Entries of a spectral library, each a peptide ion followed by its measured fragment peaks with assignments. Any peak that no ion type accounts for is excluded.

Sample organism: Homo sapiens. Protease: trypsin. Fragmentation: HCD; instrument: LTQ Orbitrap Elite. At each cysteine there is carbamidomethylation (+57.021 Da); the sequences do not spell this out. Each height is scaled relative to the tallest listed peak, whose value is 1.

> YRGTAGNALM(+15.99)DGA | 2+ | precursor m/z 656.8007
136.076	0.21 (Imm-Y)
147.076	0.13 (y2+)
173.056	0.14 (DG internal)
244.092	0.09 (y3-H2O+)
261.125	0.12 (LM(+15.99) internal)
262.102	0.11 (y3+)
263.070	0.45 (M(+15.99)D internal)
320.088	0.10 (M(+15.99)DG internal)
387.680	0.11 (b8-NH3++)
391.132	0.07 (y4-H2O+)
396.192	0.22 (b8++)
409.137	0.21 (y4+)
478.236	0.11 (b4+)
624.800	0.09 (precursor-CH4SO++)
625.302	0.13 (precursor-CH4SO++ iso1)
720.348	0.42 (b7+)
763.384	0.50 (a8+)
791.379	1.00 (b8+)
876.470	0.66 (a9+)
904.463	0.76 (b9+)
1051.497	0.13 (b10+)
ID confidence: secure, 99%

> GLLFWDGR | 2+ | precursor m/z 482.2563
120.081	0.23 (Imm-F)
143.118	0.64 (a2+)
158.092	0.03 (y1-NH3+)
159.091	0.06 (Imm-W)
171.113	0.30 (b2+)
175.118	0.05 (y1+)
215.113	0.03 (y2-NH3+)
232.140	0.64 (y2+)
233.166	0.20 (LF-CO internal)
258.614	0.02 (y4-NH3++)
261.160	0.05 (LF internal)
284.198	0.12 (b3+)
302.112	0.01 (WD internal)
306.161	0.04 (FW-CO internal)
330.141	0.03 (y3-NH3+)
334.154	0.03 (FW internal)
340.659	0.04 (y5++)
347.167	0.16 (y3+)
449.183	0.02 (FWD internal)
516.219	0.05 (y4-NH3+)
533.246	0.73 (y4+)
663.287	0.04 (y5-NH3+)
680.314	1.00 (y5+)
776.371	0.01 (y6-NH3+)
793.398	0.42 (y6+)
ID confidence: secure, 99%

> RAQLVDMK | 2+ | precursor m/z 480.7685
129.102	0.27 (y1-H2O+)
130.086	0.14 (y1-NH3+)
147.113	0.29 (y1+)
215.102	0.01 (VD internal)
260.143	0.05 (y2-H2O+)
261.127	0.01 (y2-NH3+)
278.153	0.39 (y2+)
339.178	0.01 (b3-NH3+)
356.203	0.05 (b3+)
393.180	0.04 (y3+)
441.291	0.04 (a4+)
452.264	0.02 (b4-NH3+)
469.288	0.13 (b4+)
471.762	0.03 (precursor-H2O++)
540.360	0.08 (a5+)
551.330	0.02 (b5-NH3+)
568.357	0.11 (b5+)
666.356	0.09 (b6-NH3+)
683.383	1.00 (b6+)
786.427	0.02 (a7+)
797.398	0.01 (b7-NH3+)
814.422	0.10 (b7+)
ID confidence: secure, 99%